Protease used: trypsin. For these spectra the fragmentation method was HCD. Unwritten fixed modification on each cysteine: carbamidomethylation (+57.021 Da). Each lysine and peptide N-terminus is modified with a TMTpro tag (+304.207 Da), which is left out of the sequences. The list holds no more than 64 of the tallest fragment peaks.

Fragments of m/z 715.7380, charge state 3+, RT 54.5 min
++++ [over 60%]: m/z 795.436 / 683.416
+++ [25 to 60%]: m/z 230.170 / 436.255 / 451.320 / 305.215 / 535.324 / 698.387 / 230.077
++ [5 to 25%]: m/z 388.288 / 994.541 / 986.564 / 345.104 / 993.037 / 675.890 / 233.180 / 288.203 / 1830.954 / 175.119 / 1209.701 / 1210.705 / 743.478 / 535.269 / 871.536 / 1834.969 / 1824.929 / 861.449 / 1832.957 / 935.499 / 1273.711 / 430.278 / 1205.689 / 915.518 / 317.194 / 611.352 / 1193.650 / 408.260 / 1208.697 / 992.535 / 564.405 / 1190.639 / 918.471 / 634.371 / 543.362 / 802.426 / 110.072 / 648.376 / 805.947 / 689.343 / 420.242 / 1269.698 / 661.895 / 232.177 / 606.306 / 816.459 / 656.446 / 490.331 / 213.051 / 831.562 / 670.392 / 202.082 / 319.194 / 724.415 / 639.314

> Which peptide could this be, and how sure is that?
MVYYGKPSCK
How sure: 99%

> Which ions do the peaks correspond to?
451.320 (y1); 611.352 (y2); 795.436 (y4); 805.947 (y8^2+); 436.255 (b1); 535.324 (b2); 698.387 (b3); 861.449 (b4); 918.471 (b5); 675.890 (b6^2+); 724.415 (b7^2+); 1210.705 (y5-NH3); 634.371 (y6-NH3^2+); 408.260 (a1); 670.392 (a3); 816.459 (internal YYGK); 305.215 (cleaved tag)

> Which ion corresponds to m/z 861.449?
m/z 861.449 corresponds to b4, i.e. the first 4 residues (MVYY), charge 1+.

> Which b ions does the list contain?
b1, b2, b3, b4, b5, b6 and b7.

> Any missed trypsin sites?
None.